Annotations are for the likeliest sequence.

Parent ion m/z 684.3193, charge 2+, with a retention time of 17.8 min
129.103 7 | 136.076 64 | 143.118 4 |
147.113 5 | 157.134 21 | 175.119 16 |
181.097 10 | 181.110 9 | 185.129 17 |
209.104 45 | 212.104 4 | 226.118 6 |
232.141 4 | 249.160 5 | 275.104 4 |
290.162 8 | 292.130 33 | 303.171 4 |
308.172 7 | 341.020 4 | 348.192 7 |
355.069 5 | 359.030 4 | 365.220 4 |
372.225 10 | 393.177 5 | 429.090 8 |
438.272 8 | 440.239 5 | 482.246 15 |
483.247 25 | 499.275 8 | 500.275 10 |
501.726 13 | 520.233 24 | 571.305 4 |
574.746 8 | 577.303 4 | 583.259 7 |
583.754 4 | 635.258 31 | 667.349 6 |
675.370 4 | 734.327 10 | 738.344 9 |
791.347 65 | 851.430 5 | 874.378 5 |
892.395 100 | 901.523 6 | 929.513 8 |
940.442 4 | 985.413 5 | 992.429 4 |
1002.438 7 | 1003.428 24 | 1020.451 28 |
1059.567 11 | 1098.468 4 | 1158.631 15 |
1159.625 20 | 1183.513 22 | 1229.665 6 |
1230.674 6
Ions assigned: 175.119 -> y1; 232.141 -> y2; 520.233 -> y4; 635.258 -> y5; 734.327 -> y6; 791.347 -> y7; 892.395 -> y8; 1020.451 -> y9; 1183.513 -> y10; 185.129 -> b2; 348.192 -> b3; 577.303 -> b5; 874.378 -> y8-H2O; 1002.438 -> y9-H2O; 1003.428 -> y9-NH3; 501.726 -> y9-H2O++; 583.259 -> y10-H2O++; 583.754 -> y10-NH3++; 157.134 -> a2; 292.130 -> int. YQ; 393.177 -> int. YQT; 136.076 -> Y immonium
Peptide: ALYQTGVDNC[Propionamide]GR
Estimated probability: 0.75

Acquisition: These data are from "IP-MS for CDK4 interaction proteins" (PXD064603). Sample species: Homo sapiens. Experimental condition: strain: HEK-293T; material: cells; genotype: Flag-CDK4 overexpression; treatment: anti-Flag immunoprecipitation; time: 48 h after transfection; extract: Flag M2-agarose pull-down, SDS-PAGE. For digestion, trypsin was used. Acquisition: HCD on Orbitrap Fusion Lumos.